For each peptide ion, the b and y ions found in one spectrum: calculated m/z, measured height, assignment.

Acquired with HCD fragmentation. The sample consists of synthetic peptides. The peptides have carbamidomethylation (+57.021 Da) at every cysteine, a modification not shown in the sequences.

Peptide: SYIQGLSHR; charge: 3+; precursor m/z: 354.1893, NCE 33
156.593 70 y2^2
175.119 999 y1
200.109 66 y3^2
251.103 126 b2
256.651 30 y4^2
285.161 28 y5^2
312.178 227 y2
399.210 562 y3
512.294 133 y4
569.315 992 y5
662.351 25 b6
697.374 384 y6
810.458 30 y7

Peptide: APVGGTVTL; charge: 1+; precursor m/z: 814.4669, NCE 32
132.102 12 y1
169.097 652 b2
233.150 355 y2
268.166 362 b3
325.187 411 b4
332.218 85 y3
382.208 426 b5
433.266 16 y4
483.256 999 b6
490.287 21 y5
547.309 109 y6
582.325 775 b7
646.377 34 y7
683.372 308 b8
743.430 298 y8

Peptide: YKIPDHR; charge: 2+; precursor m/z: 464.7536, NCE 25
175.119 42 y1
262.632 10 y4^2
292.166 513 b2
312.178 561 y2
319.174 25 y5^2
383.222 94 y6^2
405.250 450 b3
427.205 17 y3
502.302 3 b4
524.258 999 y4
617.329 105 b5
637.342 536 y5
754.388 12 b6
765.437 18 y6

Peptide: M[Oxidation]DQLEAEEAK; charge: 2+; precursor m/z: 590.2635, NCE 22
147.113 158 y1
218.150 369 y2
263.070 611 b2
338.661 4 y6^2
347.193 255 y3
391.128 753 b3
395.203 8 y7^2
459.232 88 y8^2
476.235 342 y4
504.212 449 b4
516.746 7 y9^2
547.272 788 y5
633.255 272 b5
676.315 999 y6
704.292 95 b6
789.399 798 y7
833.335 90 b7
917.457 426 y8
962.377 109 b8
1032.484 170 y9

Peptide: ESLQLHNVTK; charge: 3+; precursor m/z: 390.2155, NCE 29
147.113 923 y1
217.082 101 b2
248.160 499 y2
299.669 999 y5^2
347.229 121 y3
356.211 719 y6^2
420.240 159 y7^2
458.225 35 b4
461.272 592 y4
476.782 181 y8^2
520.298 191 y9^2
598.331 678 y5
711.415 380 y6
839.473 92 y7